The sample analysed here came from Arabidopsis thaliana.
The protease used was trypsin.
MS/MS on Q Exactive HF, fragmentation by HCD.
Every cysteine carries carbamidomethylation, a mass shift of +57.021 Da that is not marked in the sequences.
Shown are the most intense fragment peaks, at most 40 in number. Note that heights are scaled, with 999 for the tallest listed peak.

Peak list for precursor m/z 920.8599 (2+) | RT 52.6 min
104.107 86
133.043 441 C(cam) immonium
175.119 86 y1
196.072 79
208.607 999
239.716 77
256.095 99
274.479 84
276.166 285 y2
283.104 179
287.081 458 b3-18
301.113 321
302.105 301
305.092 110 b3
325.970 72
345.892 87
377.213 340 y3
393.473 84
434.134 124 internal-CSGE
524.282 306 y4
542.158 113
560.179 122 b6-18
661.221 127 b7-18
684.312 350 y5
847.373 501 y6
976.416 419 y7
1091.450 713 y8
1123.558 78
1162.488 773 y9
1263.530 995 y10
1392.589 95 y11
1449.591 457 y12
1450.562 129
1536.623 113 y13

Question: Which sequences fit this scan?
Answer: GSCSGETADEYCFTTR
Confidence: very strong
Lower-ranked matches: -

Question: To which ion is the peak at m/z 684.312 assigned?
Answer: You are looking at y5 at m/z 684.312, which corresponds to the last 5 residues (CFTTR), charge 1+.